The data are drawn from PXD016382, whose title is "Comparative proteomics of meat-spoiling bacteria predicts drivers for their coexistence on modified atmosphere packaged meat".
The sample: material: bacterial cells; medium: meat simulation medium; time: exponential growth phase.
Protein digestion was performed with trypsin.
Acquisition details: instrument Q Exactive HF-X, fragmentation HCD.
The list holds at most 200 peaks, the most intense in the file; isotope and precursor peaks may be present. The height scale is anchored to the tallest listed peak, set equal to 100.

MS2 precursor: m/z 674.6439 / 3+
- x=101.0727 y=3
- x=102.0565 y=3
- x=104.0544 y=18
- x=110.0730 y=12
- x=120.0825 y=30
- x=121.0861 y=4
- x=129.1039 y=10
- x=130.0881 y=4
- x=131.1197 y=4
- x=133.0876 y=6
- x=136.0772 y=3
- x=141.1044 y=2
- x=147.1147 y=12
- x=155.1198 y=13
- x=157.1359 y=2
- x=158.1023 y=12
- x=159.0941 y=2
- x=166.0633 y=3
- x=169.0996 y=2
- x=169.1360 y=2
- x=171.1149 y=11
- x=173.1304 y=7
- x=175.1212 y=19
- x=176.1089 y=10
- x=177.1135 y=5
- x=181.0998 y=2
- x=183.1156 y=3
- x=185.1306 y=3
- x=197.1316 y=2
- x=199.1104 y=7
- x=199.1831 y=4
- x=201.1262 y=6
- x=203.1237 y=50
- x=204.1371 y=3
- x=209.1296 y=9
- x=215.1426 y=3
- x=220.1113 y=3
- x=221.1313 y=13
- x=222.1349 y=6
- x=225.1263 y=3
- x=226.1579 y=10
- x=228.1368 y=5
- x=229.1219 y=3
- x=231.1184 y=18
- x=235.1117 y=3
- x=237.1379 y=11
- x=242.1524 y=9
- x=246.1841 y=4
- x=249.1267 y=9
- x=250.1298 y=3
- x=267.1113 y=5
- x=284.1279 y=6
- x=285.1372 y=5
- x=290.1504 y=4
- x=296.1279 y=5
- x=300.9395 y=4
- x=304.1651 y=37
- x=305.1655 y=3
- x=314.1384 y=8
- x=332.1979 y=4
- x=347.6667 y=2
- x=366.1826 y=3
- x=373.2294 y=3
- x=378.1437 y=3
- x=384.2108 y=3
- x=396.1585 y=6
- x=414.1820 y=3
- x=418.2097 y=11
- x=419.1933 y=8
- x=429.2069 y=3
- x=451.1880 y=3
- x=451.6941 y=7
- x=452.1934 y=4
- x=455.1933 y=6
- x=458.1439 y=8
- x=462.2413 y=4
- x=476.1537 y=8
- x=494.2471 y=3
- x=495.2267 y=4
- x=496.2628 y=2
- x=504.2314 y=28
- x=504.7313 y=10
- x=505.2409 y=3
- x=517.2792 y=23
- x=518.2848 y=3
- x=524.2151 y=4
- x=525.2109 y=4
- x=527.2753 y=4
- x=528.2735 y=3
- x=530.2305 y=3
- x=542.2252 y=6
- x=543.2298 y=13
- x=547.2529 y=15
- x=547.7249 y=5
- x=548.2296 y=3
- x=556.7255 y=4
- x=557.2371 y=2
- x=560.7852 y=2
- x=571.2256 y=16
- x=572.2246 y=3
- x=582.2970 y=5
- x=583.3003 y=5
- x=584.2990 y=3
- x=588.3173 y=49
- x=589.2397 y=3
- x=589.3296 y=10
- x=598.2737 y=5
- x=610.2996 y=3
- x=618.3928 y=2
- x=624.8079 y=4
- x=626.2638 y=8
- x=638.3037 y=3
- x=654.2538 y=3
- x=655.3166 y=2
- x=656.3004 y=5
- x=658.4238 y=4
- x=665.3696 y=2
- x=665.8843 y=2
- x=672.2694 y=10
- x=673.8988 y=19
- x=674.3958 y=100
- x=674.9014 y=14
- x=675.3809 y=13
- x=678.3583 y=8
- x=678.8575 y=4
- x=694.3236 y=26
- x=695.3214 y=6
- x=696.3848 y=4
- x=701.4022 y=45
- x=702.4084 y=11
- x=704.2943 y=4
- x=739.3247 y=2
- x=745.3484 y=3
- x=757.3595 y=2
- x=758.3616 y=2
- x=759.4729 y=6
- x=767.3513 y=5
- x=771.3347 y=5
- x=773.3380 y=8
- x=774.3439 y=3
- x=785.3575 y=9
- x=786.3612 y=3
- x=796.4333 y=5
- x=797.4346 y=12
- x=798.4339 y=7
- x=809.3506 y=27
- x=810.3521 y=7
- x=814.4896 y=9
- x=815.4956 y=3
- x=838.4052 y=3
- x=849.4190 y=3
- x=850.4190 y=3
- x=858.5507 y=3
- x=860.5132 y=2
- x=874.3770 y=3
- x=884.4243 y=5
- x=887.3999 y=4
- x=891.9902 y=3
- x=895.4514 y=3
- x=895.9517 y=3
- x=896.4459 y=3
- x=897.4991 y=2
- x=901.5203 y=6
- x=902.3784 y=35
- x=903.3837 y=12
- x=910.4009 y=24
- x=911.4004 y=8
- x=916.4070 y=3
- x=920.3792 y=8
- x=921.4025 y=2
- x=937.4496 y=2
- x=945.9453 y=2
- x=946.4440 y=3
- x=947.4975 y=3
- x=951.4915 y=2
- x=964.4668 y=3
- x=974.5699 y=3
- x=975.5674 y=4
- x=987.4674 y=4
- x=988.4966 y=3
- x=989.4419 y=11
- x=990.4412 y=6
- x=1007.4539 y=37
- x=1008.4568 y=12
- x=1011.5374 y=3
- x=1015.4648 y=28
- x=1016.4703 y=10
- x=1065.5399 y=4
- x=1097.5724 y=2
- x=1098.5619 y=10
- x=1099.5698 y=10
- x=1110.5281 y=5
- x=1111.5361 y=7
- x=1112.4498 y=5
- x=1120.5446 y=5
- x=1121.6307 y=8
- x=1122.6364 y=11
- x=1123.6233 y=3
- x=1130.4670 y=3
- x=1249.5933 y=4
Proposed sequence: MVEEHFELPTDFQDER
Assignment confidence: high, 99%
Molecular formula: C88H128N22O31S
Calculated mass: 2020.8837 Da
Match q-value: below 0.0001
Source protein: Putative pre-16S rRNA nuclease (ruvX, A0AB35G075)
Protein positions: 82-97
Taxon: Leuconostoc gelidum
Neutral mass: 2020.910 Da
Residues the ladder does not order: E3-H5
Assignments:
  101.07 Imm-Q
  102.06 Imm-E
  104.05 Imm-M
  110.07 Imm-H
  120.08 Imm-F
  121.09 Imm-F M+1
  171.11 PT-CO internal
  175.12 y1
  181.10 PT-H2O internal
  199.11 PT internal
  201.13 VE-CO internal
  203.12 a2
  229.12 VE internal
  231.12 b2
  267.11 EH internal
  285.14 HF internal
  296.13 PTD-H2O internal
  304.17 y2
  305.17 y2 M+1
  314.14 PTD internal
  347.67 y5²⁺
  378.14 EEH-H2O internal
  396.16 EEH internal
  414.18 EHF internal
  419.19 y3
  451.69 b7²⁺
  452.19 b7²⁺ M+1
  495.23 y8-H2O²⁺
  504.23 y8²⁺
  504.73 y8²⁺ M+1
  530.23 y4-NH3
  543.23 EEHF internal
  547.25 y4
  598.27 a5
  626.26 b5
  694.32 y5
  695.32 y5 M+1
  704.29 PTDFQD internal
  773.34 b6
  774.34 b6 M+1
  809.35 y6
  810.35 y6 M+1
  887.40 y14-H2O²⁺
  902.38 b7
  903.38 b7 M+1
  910.40 y7
  911.40 y7 M+1
  945.95 y15²⁺
  946.44 y15²⁺ M+1
  987.47 a8
  989.44 y8-H2O
  990.44 y8-H2O M+1
  1007.45 y8
  1008.46 y8 M+1
  1015.46 b8
  1016.47 b8 M+1
  1120.54 y9
  1249.59 y10
Probably mixed in: FTSDVTLSYQGK, 2+, precursor 673.34. Ions: y1 147.11, y2 204.14, b2 249.13, y3 332.20, b4 451.19, y5 582.30, y7 796.43